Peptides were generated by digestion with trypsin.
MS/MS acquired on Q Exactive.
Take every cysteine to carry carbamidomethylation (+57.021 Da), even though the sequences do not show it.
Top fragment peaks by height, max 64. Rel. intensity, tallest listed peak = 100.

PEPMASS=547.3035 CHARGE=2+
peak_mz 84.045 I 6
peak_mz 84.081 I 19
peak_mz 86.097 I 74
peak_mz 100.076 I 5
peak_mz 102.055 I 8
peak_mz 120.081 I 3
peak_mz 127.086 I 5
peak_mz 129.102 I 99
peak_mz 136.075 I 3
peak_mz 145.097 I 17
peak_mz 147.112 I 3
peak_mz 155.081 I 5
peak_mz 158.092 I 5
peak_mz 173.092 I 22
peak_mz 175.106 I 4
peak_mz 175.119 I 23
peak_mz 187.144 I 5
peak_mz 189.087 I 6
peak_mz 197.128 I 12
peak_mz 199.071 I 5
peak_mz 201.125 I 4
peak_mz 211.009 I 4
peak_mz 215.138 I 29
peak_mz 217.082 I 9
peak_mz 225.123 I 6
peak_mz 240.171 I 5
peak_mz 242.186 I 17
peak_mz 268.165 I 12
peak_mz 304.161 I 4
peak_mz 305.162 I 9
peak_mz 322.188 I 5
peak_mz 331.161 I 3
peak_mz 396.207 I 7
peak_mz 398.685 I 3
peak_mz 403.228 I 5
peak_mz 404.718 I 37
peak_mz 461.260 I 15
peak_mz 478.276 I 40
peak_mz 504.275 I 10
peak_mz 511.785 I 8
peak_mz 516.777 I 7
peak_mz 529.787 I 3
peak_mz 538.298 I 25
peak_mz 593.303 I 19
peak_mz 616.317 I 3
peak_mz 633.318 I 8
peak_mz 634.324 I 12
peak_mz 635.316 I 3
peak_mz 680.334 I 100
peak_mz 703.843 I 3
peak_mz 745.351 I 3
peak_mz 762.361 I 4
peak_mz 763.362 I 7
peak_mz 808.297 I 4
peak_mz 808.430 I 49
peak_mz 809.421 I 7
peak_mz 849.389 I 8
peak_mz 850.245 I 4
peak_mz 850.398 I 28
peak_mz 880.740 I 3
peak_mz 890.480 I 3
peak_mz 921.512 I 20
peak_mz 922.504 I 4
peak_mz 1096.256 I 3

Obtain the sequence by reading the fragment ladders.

Precursor: m/z 547.3035; charge: 2+; neutral mass: 1092.592 Da.

y series read C-terminus first; origin at water plus a proton (19.018):
y1 175.119: +156.101 = R
y2 322.188: +147.069 = F
y(n) 478.276: +156.088 = tentatively R, or G + V, order unknown
y(n) 593.303: +115.027 = D
y(n) 680.334: +87.031 = S
y(n) 808.430: +128.096 = K
y(n) 921.512: +113.082 = L/I
From the end of the y ladder to the whole peptide (MH+): 172.09 = tentatively A + T, order unknown

What the steps support is {172.09}LKSD{156.088}FR; they leave the rest open. L is written for L/I.

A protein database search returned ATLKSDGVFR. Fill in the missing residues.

172.09: AT, 172.085 by calculation
156.088: GV, 156.090 by calculation
Its calculated mass is 1092.593 Da, and the precursor gives 1092.592.

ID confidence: very high, 99%
Identified fragments:
84.081  imm K-NH3
86.097  imm L/I
120.081  imm F
145.097  a2
155.081  b2-H2O
158.092  y1-NH3
173.092  b2
175.119  y1
187.144  int TL-CO
197.128  int TL-H2O
215.138  int TL
242.186  int LK
268.165  b3-H2O
305.162  y2-NH3
322.188  y2
331.161  int KSD
396.207  y7-NH3^2
404.718  y7^2
461.260  y8^2
478.276  y4
511.785  y9^2
538.298  precursor-H2O^2
593.303  y5
680.334  y6
808.430  y7
921.512  y8
Another precursor seems to contribute: ELSEETVER [z=2] - y2 304.161, y3 403.228, y4 504.275, y5 633.318, y6 762.361, y7 849.389